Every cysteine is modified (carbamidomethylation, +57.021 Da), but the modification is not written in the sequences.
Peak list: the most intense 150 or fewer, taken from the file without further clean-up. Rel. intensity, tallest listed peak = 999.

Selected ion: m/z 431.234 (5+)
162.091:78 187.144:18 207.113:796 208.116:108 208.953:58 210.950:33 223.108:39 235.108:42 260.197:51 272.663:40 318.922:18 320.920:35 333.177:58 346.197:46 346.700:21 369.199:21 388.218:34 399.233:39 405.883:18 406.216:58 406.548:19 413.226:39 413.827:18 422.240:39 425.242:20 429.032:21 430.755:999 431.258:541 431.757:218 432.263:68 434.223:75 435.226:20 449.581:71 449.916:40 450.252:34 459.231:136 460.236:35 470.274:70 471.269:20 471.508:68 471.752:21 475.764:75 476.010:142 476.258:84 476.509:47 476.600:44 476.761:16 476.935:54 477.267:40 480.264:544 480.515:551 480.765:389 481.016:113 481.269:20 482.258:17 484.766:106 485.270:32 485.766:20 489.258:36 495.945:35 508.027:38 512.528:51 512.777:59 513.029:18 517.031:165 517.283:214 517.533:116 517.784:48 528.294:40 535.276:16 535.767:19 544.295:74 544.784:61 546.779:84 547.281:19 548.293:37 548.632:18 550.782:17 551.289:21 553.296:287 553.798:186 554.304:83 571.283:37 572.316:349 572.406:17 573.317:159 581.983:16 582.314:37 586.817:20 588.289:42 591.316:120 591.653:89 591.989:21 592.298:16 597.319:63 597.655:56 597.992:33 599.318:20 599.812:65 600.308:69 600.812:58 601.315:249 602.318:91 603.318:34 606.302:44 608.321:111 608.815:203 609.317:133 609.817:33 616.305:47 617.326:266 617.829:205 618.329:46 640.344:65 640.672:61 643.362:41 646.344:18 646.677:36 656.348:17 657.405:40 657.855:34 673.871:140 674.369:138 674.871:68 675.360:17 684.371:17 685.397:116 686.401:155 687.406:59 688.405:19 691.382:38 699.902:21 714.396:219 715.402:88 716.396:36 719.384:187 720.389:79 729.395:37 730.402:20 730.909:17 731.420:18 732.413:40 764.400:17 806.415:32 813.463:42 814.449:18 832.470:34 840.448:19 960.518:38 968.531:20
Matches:
1) SFGRGSTLIQHQRIHTGEK (prob. 0.98)
Elemental formula: C92H150N32O28
Explained intensity: 29%
Backbone bonds with an ion: 10 of 18
From protein: Zinc finger protein 768 (ZNF768, Q9H5H4)
Location: 269-287
Peak labels:
333.177 → y3
434.223 → y4
571.283 → y5
684.371 → y6
968.531 → y8
484.766 → y8^2
553.296 → y9^2
369.199 → y9^3
617.326 → y10^2
673.871 → y11^2
449.581 → y11^3
413.827 → y18^5
235.108 → b2
806.415 → b8
475.764 → y8-H2O^2
476.258 → y8-NH3^2
544.295 → y9-H2O^2
544.784 → y9-NH3^2
608.321 → y10-H2O^2
608.815 → y10-NH3^2
207.113 → a2
208.116 → a2 isotope
435.226 → y4 isotope
449.916 → y11^3 isotope
450.252 → y11^3 2nd isotope
476.761 → y8-NH3^2 isotope
485.270 → y8^2 isotope
553.798 → y9^2 isotope
554.304 → y9^2 2nd isotope
609.317 → y10-NH3^2 isotope
609.817 → y10-NH3^2 2nd isotope
617.829 → y10^2 isotope
618.329 → y10^2 2nd isotope
674.369 → y11^2 isotope
674.871 → y11^2 2nd isotope

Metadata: The biological source of the sample is Homo sapiens. The sample: strain: U2OS; extract: His10-SUMO-2 conjugate purification (denaturing). The proteins were cleaved with trypsin. Fragmentation method: HCD.